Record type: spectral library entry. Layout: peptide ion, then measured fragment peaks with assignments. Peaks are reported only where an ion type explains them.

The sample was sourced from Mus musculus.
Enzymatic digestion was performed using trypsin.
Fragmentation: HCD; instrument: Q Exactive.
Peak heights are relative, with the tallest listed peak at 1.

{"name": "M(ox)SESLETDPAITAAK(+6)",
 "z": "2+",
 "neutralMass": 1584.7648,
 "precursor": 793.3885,
 "MZ": [677.428,235.074,1022.540,364.115,396.256,893.504,1222.666,1135.627,451.151,207.079,546.223,433.139,171.076,509.339,300.119,295.208,217.064,224.170,346.108,143.081],
 "height": [1.00,0.93,0.54,0.53,0.49,0.47,0.32,0.20,0.19,0.12,0.11,0.11,0.11,0.09,0.08,0.08,0.07,0.06,0.06,0.05],
 "annotation": ["y7","b2","y10","b3","y4","y9","y12","y11","b4","a2","b5-H2O","b4-H2O","b2-CH4SO","y5","b3-CH4SO","y3","b2-H2O","y2","b3-H2O","int(AA)"]}
Reliability: very strong, 99%

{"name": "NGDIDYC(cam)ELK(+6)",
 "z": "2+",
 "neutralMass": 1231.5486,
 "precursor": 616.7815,
 "MZ": [86.097,833.373,172.071,287.098,718.354,88.040,946.464,87.056,144.077,136.076,153.133,266.216,555.289,270.072,290.081,155.045,136.106,135.122,269.086],
 "height": [1.00,0.67,0.62,0.47,0.38,0.32,0.27,0.23,0.21,0.20,0.18,0.18,0.18,0.11,0.09,0.08,0.08,0.07,0.07],
 "annotation": ["imm. L/I","y6","b2","b3","y5","imm. D","y7","a1","a2","imm. Y","y1","y2","y4","b3-NH3","int(C(cam)E)","b2-NH3","y1-NH3","y1-H2O","b3-H2O"]}
Reliability: very strong, 99%

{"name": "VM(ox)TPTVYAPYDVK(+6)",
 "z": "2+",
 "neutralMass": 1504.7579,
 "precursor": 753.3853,
 "MZ": [247.110,627.345,1158.610,861.441,698.379,348.158,376.150,252.201,621.324,136.075],
 "height": [1.00,0.85,0.54,0.49,0.40,0.40,0.33,0.31,0.15,0.12],
 "annotation": ["b2","y5","y10","y7","y6","b3","int(PYD)","y2","y11-H2O^2","imm. Y"]}
Reliability: very strong, 99%